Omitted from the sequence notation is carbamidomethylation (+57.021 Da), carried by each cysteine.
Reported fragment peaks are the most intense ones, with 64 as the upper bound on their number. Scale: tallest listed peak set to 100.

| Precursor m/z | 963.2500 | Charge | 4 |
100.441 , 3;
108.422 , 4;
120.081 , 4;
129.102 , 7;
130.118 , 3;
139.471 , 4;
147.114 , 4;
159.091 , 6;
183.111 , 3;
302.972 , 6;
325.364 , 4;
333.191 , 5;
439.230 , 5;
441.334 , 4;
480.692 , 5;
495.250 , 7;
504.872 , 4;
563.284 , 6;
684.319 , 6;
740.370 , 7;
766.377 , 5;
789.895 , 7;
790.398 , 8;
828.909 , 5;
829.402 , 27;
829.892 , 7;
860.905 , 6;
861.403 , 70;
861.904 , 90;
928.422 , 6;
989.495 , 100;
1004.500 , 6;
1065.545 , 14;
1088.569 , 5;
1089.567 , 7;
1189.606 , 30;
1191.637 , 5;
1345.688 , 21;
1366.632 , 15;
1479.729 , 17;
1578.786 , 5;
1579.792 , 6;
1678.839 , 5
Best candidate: KYFPETWIWDLVVVNSAGVAEVGVTVPDTITEWK as its M+1 isotope, probable
PTMs: none | Formula: C182H270N40O52 | Intensity explained: 51% | Bond coverage: 13 of 33 | Neutral mass: 3848.971 Da (M+1 peak)
Fragment ions: 120.08 Imm-F; 129.10 y(1)-H2O; 147.11 y(1); 159.09 Imm-W; 333.19 y(2); 439.23 b(3); 495.25 y(8)++; 563.28 y(4); 740.37 b(11)++; 766.38 b(6); 789.90 b(12)++; 790.40 b(12)++ isotope; 989.50 y(8); 1065.55 b(8); 1088.57 y(9); 1089.57 y(9) isotope; 1189.61 y(10); 1345.69 y(12); 1366.63 b(10); 1479.73 b(11); 1578.79 b(12); 1579.79 b(12) isotope

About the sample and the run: Sampled organism(s): Homo sapiens. Peptides were generated by digestion with trypsin. Fragmentation | HCD.